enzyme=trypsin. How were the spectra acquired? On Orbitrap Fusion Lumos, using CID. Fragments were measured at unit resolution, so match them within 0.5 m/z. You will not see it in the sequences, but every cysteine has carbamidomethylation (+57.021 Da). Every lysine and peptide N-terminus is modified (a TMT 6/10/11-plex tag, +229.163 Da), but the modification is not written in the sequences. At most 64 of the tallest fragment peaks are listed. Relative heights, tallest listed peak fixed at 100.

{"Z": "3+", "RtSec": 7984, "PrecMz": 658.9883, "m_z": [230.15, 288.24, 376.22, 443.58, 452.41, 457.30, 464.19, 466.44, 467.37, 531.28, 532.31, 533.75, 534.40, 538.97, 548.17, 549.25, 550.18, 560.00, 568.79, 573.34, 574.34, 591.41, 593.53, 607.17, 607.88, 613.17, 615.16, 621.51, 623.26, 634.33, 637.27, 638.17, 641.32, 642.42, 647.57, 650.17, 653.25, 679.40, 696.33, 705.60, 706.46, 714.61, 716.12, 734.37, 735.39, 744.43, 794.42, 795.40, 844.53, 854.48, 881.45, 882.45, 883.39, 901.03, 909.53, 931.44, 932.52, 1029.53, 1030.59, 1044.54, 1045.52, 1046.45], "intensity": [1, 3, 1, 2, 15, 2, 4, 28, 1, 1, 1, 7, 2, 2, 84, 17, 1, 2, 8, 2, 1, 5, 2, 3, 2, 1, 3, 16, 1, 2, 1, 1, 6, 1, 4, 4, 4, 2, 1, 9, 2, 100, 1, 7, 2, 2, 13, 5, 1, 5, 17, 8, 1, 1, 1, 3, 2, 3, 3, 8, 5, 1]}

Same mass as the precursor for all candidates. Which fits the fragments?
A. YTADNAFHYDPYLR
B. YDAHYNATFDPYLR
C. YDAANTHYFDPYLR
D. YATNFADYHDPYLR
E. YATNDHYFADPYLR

Answer: E

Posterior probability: 99%
Matched peaks: y2 (288.24); b2 (464.19); b6²⁺ (466.44); y4 or b7²⁺ (548.17); y9²⁺ (591.41); b8²⁺ (621.51); b10-H2O²⁺ or y11²⁺ (705.60); b10²⁺ (714.61); y6 (734.37); y6 iso1 (735.39); b5 (794.42); b5 iso1 (795.40); y7 (881.45); y7 iso1 (882.45); b6 (931.44); b6 iso1 (932.52); y8 (1044.54); y8 iso1 (1045.52)